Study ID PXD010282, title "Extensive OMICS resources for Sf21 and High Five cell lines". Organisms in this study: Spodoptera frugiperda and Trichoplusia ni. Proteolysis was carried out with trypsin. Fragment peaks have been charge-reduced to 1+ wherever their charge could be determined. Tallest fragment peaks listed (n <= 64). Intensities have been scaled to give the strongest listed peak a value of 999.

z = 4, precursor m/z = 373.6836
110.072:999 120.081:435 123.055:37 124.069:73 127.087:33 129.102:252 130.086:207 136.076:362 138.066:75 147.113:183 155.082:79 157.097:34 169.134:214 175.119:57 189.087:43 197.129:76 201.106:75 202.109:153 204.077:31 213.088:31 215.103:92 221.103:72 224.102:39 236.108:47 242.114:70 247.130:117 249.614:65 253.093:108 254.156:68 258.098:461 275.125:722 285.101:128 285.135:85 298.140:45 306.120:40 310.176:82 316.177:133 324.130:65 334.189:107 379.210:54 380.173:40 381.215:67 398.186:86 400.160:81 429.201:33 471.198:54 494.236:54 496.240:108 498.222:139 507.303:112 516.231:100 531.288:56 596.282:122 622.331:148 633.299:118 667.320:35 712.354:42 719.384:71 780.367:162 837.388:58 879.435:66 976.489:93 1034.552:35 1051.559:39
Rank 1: HHPGSPVFHDAYK (prob. 99%)
Matched intensity: 71% | Bonds covered: 10 of 12 | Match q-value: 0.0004 | Neutral mass: 1490.705 Da | Order not fixed by the main ion series: P3-G4
Matched peaks:
110.072 999 immonium H
120.081 435 immonium F
123.055 37 ?
124.069 73 ?
127.087 33 internal PG-CO
129.102 252 y1-H2O+
130.086 207 y1-NH3+
136.076 362 immonium Y
138.066 75 b2++
147.113 183 y1+
155.082 79 internal PG
157.097 34 ?
169.134 214 internal PV-CO
175.119 57 ?
189.087 43 ?
197.129 76 internal PV
201.106 75 ?
202.109 153 ?
204.077 31 ?
213.088 31 ?
215.103 92 b4++
221.103 72 ?
224.102 39 internal PGS-H2O
236.108 47 ?
242.114 70 internal PGS
247.130 117 a2+
249.614 65 b5-H2O++
253.093 108 internal HD
254.156 68 ?
258.098 461 ?
275.125 722 b2+
285.101 128 ?
285.135 85 internal FH
298.140 45 b6-H2O++
306.120 40 ?
310.176 82 y2+
316.177 133 ?
324.130 65 internal HDA
334.189 107 ?
379.210 54 ?
380.173 40 ?
381.215 67 y3+
398.186 86 ?
400.160 81 internal FHD
429.201 33 b4+
471.198 54 internal FHDA
494.236 54 ?
496.240 108 y4+
498.222 139 b5-H2O+
507.303 112 ?
516.231 100 b5+
531.288 56 ?
596.282 122 internal PVFHD
622.331 148 ?
633.299 118 y5+
667.320 35 internal PVFHDA
712.354 42 b7+
719.384 71 ?
780.367 162 y6+
837.388 58 ?
879.435 66 y7+
976.489 93 y8+
1034.552 35 ?
1051.559 39 ?